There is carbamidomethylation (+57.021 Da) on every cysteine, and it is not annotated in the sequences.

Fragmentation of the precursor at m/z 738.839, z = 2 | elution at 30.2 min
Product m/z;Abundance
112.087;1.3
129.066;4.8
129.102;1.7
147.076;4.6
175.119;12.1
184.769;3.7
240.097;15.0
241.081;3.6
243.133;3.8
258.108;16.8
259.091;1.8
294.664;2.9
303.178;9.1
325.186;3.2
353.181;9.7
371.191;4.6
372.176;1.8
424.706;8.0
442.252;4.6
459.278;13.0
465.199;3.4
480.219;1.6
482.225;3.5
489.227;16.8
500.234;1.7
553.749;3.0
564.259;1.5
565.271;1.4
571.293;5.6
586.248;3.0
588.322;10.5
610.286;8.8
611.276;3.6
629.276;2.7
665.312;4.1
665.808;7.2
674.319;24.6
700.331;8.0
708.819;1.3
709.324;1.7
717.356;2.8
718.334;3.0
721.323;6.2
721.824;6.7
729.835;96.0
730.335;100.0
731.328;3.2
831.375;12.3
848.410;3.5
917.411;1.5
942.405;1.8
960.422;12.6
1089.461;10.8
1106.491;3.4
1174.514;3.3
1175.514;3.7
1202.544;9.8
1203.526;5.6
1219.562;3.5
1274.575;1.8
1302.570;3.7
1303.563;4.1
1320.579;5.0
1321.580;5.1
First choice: EQLEEMEERQR
Estimated confidence: 99%
Calculated mass: 1475.6675 Da
Explained intensity: 86%
Backbone bonds with an ion: 10 of 10
Assigned peaks: 175.119 = y1 | 303.178 = y2 | 459.278 = y3 | 588.322 = y4 | 717.356 = y5 | 848.410 = y6 | 424.706 = y6^2+ | 489.227 = y7^2+ | 1106.491 = y8 | 553.749 = y8^2+ | 1219.562 = y9 | 610.286 = y9^2+ | 674.319 = y10^2+ | 258.108 = b2 | 371.191 = b3 | 500.234 = b4 | 629.276 = b5 | 1174.514 = b9 | 1302.570 = b10 | 442.252 = y3-NH3 | 571.293 = y4-NH3 | 700.331 = y5-NH3 | 831.375 = y6-NH3 | 960.422 = y7-NH3 | 480.219 = y7-H2O^2+ | 1089.461 = y8-NH3 | 1202.544 = y9-NH3 | 665.312 = y10-H2O^2+ | 665.808 = y10-NH3^2+ | 240.097 = b2-H2O | 241.081 = b2-NH3 | 353.181 = b3-H2O | 482.225 = b4-H2O | 729.835 = prec-H2O^2+ | 730.335 = prec-NH3^2+ | 243.133 = int LE | 259.091 = int EE | 372.176 = int LEE | 112.087 = imm(R-NH3) | 1175.514 = b9 13C | 1303.563 = b10 13C

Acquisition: Sample species: Homo sapiens. The proteins were cleaved with trypsin. Acquired with HCD fragmentation.